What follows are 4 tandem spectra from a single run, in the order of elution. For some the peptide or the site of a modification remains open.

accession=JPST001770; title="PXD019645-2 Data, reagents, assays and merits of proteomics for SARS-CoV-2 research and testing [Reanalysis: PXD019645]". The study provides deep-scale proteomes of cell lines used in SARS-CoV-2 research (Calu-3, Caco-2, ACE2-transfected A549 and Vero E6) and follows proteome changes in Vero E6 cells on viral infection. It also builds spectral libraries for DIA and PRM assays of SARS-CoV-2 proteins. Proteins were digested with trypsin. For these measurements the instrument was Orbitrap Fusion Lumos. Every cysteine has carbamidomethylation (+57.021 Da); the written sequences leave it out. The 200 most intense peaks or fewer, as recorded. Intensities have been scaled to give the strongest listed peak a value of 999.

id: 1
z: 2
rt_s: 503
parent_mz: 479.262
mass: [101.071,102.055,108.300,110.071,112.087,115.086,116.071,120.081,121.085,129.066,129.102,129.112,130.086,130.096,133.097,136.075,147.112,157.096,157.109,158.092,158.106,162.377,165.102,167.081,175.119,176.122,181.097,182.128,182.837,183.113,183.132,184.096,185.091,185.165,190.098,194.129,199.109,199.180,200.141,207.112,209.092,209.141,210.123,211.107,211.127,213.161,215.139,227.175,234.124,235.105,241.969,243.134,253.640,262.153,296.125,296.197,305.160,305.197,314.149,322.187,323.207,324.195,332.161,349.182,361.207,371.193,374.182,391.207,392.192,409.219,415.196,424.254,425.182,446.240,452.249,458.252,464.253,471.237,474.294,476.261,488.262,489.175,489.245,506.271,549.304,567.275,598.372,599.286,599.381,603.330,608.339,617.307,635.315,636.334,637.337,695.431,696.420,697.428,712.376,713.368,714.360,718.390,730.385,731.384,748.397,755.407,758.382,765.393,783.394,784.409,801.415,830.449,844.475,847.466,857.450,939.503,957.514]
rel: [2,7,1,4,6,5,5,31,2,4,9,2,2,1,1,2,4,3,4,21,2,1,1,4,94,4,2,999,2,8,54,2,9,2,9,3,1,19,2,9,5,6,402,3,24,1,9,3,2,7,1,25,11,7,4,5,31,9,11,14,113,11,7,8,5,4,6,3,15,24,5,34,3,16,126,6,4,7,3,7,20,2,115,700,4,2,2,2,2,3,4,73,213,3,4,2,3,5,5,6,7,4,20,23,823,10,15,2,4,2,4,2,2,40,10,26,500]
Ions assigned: 175.119 -> y1+ +R | 322.187 -> y2+ +F | 409.219 -> y3+ +S | 506.271 -> y4+ +P | 253.640 -> y4++ | 211.107 -> b2+ +(pyro)-QV | 324.195 -> b3+ +L | 452.249 -> b5+ +GA | 549.304 -> b6+ +P | 636.334 -> b7+ +S | 157.109 -> y1-H2O+ | 158.092 -> y1-NH3+ | 305.160 -> y2-NH3+ | 391.207 -> y3-H2O+ | 392.192 -> y3-NH3+ | 488.262 -> y4-H2O+ | 489.245 -> y4-NH3+ | 617.307 -> y6-NH3+ | 730.385 -> y7-NH3+ | 765.393 -> b8-H2O+ | 183.113 -> a2+ | 296.197 -> a3+ | 424.254 -> a5+ | 608.339 -> a7+ | 957.514 -> prec+ | 314.149 -> int PSF-H2O | 332.161 -> int PSF | 101.071 -> Imm-Q | 112.087 -> Imm-R-NH3 | 120.081 -> Imm-F | 129.112 -> Imm-R | 121.085 -> Imm-F isotope | 176.122 -> y1+ isotope
Rank 1: (pyro)-QVLGAPSFR 99%
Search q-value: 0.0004 | Neutral mass: 956.509 Da

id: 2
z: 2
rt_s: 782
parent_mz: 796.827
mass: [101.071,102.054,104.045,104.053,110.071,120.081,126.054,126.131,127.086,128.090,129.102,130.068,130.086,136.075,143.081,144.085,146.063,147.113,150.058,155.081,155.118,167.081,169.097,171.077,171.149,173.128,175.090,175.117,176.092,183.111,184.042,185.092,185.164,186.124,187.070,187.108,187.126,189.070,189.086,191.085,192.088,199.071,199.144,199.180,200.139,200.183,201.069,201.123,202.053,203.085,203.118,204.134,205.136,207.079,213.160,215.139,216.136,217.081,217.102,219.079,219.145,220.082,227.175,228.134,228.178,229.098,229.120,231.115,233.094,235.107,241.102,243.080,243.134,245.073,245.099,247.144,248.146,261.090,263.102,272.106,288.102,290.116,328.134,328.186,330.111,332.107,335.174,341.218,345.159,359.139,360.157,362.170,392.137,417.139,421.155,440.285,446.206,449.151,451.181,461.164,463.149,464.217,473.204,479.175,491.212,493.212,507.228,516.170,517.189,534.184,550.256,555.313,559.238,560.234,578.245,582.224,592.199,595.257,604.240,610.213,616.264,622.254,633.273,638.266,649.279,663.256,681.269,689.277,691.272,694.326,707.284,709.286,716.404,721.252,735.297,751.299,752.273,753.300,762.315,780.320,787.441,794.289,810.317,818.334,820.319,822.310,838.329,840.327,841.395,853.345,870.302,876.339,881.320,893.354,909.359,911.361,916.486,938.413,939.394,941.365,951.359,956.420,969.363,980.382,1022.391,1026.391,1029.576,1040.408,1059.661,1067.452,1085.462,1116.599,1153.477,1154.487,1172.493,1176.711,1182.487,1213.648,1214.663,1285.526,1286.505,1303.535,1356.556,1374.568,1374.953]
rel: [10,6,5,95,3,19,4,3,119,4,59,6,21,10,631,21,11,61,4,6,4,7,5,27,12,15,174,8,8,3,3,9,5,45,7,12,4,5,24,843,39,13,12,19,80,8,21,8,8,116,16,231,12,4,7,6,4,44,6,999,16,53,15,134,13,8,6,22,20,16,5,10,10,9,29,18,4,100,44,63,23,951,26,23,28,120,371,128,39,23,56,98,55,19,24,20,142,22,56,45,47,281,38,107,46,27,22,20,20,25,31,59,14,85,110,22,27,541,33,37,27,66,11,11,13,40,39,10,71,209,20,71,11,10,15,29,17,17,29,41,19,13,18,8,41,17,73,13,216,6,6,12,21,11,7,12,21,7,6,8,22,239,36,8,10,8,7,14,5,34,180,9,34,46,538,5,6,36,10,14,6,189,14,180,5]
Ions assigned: 147.113 -> y1+ +K | 204.134 -> y2+ +G | 335.174 -> y3+ +M | 464.217 -> y4+ +E | 595.257 -> y5+ +M | 694.326 -> y6+ +V | 841.395 -> y7+ +F | 956.420 -> y8+ +D | 1085.462 -> y9+ +E | 1172.493 -> y10+ +S | 1303.535 -> y11+ +M | 1374.568 -> y12+ +A | 219.079 -> b2+ +SM | 290.116 -> b3+ +A | 421.155 -> b4+ +M | 129.102 -> y1-H2O+ | 130.086 -> y1-NH3+ | 186.124 -> y2-H2O+ | 187.108 -> y2-NH3+ | 446.206 -> y4-H2O+ | 938.413 -> y8-H2O+ | 939.394 -> y8-NH3+ | 1067.452 -> y9-H2O+ | 1154.487 -> y10-H2O+ | 1285.526 -> y11-H2O+ | 1286.505 -> y11-NH3+ | 1356.556 -> y12-H2O+ | 201.069 -> b2-H2O+ | 272.106 -> b3-H2O+ | 881.320 -> b8-H2O+ | 980.382 -> b9-H2O+ | 191.085 -> a2+ | 175.090 -> int MA-CO | 189.070 -> int MG | 189.086 -> int SE-CO | 199.071 -> int SE-H2O | 203.085 -> int MA | 217.081 -> int SE | 231.115 -> int VM | 233.094 -> int ME-CO | 235.107 -> int DF-CO | 243.080 -> int ME-H2O | 247.144 -> int FV | 261.090 -> int ME | 263.102 -> int DF | 332.107 -> int SED | 360.157 -> int VME | 362.170 -> int DFV | 449.151 -> int MEMG | 463.149 -> int MSED | 479.175 -> int SEDF | 491.212 -> int EDFV | 493.212 -> int DFVM | 507.228 -> int FVME | 102.054 -> Imm-E | 104.053 -> Imm-M | 120.081 -> Imm-F | 176.092 -> int MA-CO isotope | 187.126 -> y2-H2O+ isotope | 192.088 -> a2+ isotope | 205.136 -> y2+ isotope | 220.082 -> b2+ isotope | 248.146 -> int FV isotope
Rank 1: SMAMSEDFVMEMGK 99%
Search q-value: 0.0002 | Neutral mass: 1591.639 Da

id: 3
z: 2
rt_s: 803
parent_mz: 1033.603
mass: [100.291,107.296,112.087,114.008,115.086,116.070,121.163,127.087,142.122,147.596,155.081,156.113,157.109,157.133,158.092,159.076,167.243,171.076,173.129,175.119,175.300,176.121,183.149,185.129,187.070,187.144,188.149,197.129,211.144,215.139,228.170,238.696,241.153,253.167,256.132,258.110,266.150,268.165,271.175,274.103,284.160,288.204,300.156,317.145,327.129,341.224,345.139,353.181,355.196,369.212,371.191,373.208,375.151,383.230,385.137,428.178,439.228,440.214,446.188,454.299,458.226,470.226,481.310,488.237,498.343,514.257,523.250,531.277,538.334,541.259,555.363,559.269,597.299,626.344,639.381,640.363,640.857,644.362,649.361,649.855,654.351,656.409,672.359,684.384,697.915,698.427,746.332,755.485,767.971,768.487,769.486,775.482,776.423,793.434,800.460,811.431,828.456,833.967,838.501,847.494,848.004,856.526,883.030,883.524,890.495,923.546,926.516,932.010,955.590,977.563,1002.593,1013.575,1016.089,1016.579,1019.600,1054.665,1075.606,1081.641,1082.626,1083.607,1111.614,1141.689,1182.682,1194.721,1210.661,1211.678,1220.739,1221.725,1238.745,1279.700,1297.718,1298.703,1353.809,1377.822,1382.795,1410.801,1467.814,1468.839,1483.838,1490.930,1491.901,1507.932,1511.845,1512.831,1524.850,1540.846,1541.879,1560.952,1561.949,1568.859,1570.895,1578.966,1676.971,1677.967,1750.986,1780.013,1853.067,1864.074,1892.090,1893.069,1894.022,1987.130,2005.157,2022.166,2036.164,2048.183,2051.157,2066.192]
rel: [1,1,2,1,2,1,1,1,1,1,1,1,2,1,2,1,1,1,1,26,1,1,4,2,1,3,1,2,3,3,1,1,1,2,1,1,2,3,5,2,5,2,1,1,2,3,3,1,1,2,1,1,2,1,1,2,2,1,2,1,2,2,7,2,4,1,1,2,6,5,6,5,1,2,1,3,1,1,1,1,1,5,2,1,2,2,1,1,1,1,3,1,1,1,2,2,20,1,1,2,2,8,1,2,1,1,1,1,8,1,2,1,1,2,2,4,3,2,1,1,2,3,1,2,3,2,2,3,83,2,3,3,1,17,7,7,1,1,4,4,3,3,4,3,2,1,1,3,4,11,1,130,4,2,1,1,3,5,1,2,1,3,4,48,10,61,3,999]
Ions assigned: 175.119 -> y1+ +R | 288.204 -> y2+ +I | 498.343 -> y4+ +PL | 555.363 -> y5+ +G | 656.409 -> y6+ +T | 769.486 -> y7+ +I | 856.526 -> y8+ +S | 955.590 -> y9+ +V | 1054.665 -> y10+ +V | 1141.689 -> y11+ +S | 1238.745 -> y12+ +P | 1507.932 -> y14+ +LR | 1578.966 -> y15+ +A | 847.494 -> y16++ +D | 215.139 -> b2+ +LT | 373.208 -> b4+ +SA | 488.237 -> b5+ +D | 559.269 -> b6+ +A | 672.359 -> b7+ +L | 828.456 -> b8+ +R | 1111.614 -> b11+ +PSV | 1297.718 -> b13+ +VS | 649.361 -> b13++ | 1410.801 -> b14+ +I | 1511.845 -> b15+ +T | 1568.859 -> b16+ +G | 1892.090 -> b19+ +PLI | 157.109 -> y1-H2O+ | 158.092 -> y1-NH3+ | 271.175 -> y2-NH3+ | 481.310 -> y4-NH3+ | 538.334 -> y5-NH3+ | 639.381 -> y6-NH3+ | 1220.739 -> y12-H2O+ | 1221.725 -> y12-NH3+ | 1377.822 -> y13-NH3+ | 1560.952 -> y15-H2O+ | 1561.949 -> y15-NH3+ | 1676.971 -> y16-NH3+ | 197.129 -> b2-H2O+ | 284.160 -> b3-H2O+ | 355.196 -> b4-H2O+ | 470.226 -> b5-H2O+ | 541.259 -> b6-H2O+ | 654.351 -> b7-H2O+ | 811.431 -> b8-NH3+ | 1279.700 -> b13-H2O+ | 776.423 -> b16-NH3++ | 187.144 -> a2+ | 531.277 -> a6+ | 644.362 -> a7+ | 800.460 -> a8+ | 1083.607 -> a11+ | 1382.795 -> a14+ | 1483.838 -> a15+ | 2066.192 -> prec+ | 258.110 -> int ADA | 268.165 -> int GPL | 274.103 -> int SAD | 300.156 -> int DAL | 345.139 -> int SADA | 369.212 -> int ITGP | 371.191 -> int ADAL | 375.151 -> int TSAD | 383.230 -> int PSVV | 112.087 -> Imm-R-NH3 | 176.121 -> y1+ isotope | 188.149 -> a2+ isotope | 848.004 -> y16++ isotope | 1677.967 -> y16-NH3+ isotope
Rank 1: LTSADALRPSVVSITGPLIR 60% / another sequence or form 40%
Neutral mass: 2065.191 Da

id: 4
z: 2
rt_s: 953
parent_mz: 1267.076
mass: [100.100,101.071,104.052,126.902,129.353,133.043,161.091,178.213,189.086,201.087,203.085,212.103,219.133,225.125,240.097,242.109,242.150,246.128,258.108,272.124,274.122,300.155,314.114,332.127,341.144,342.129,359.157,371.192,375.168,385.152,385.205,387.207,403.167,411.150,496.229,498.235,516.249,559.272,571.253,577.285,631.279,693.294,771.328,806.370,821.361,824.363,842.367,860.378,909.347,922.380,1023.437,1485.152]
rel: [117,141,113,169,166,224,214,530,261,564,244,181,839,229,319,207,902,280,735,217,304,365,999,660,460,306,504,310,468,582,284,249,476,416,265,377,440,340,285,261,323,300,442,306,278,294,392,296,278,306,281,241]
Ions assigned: 219.133 -> y2+ +SL | 577.285 -> y5+ +QET | 201.087 -> b2+ +EA | 332.127 -> b3+ +M | 403.167 -> b4+ +A | 516.249 -> b5+ +L | 631.279 -> b6+ +D | 860.378 -> b9+ +GTA | 1023.437 -> b10+ +Y | 559.272 -> y5-H2O+ | 314.114 -> b3-H2O+ | 385.152 -> b4-H2O+ | 498.235 -> b5-H2O+ | 771.328 -> b8-H2O+ | 842.367 -> b9-H2O+ | 375.168 -> a4+ | 274.122 -> int AMA | 300.155 -> int ALD | 341.144 -> int QET-H2O | 359.157 -> int QET | 371.192 -> int LQE | 387.207 -> int CIL | 101.071 -> Imm-Q | 104.052 -> Imm-M | 133.043 -> Imm-C(cam)
Rank 1: EAMALDGTAYQGSSSTCILQETSL 90%
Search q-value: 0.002 | Neutral mass: 2532.137 Da